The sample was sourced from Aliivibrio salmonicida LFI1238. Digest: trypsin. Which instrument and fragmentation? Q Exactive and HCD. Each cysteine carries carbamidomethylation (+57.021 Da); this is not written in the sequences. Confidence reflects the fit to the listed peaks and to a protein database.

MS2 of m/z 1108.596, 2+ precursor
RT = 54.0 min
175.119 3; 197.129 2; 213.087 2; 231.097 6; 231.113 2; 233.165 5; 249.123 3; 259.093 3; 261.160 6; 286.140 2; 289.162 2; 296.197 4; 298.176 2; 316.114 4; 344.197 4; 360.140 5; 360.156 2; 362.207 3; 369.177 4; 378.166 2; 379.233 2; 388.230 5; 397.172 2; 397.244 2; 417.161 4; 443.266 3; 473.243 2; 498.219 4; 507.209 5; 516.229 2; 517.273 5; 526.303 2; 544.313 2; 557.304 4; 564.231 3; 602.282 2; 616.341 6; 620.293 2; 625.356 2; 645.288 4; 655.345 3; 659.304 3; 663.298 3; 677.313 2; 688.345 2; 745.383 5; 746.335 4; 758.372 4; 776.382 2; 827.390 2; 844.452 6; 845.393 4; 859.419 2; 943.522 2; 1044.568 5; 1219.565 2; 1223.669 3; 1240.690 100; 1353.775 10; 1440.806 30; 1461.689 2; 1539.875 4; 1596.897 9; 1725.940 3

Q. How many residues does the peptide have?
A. The peptide is 20 residues long.

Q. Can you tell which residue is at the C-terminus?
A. R (arginine).

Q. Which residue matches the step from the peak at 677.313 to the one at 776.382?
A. Peak-to-peak difference 99.069; matches valine (V), residue mass 99.068.

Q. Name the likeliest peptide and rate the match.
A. IFTEEGVSIPVTVVEVEVNR
Probability correct: 0.99

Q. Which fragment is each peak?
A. 175.119 y1, 197.129 internal PV, 213.087 internal TE-H2O, 231.097 internal TE, 231.113 internal FT-H2O, 233.165 a2, 249.123 internal FT, 259.093 internal EE, 261.160 b2, 286.140 internal EGV, 289.162 y2, 298.176 internal SIP, 316.114 internal EEG, 344.197 b3-H2O, 360.140 internal TEE, 360.156 internal FTE-H2O, 362.207 b3, 378.166 internal FTE, 388.230 y3, 397.244 internal VSIP, 417.161 internal TEEG, 473.243 b4-H2O, 507.209 internal FTEE, 517.273 y4, 602.282 b5-H2O, 616.341 y5, 620.293 b5, 625.356 internal PVTVVE, 659.304 b6-H2O, 677.313 b6, 745.383 y6, 758.372 b7-H2O, 776.382 b7, 844.452 y7, 943.522 y8, 1044.568 y9, 1223.669 y11-NH3, 1240.690 y11, 1353.775 y12, 1440.806 y13, 1539.875 y14, 1596.897 y15, 1725.940 y16
Likely also present: TITGASLLELTDSEVMPGEVR (2+, m/z 1109.57): 557.304 y5, 688.345 y6, 1219.565 y11, 1461.689 y13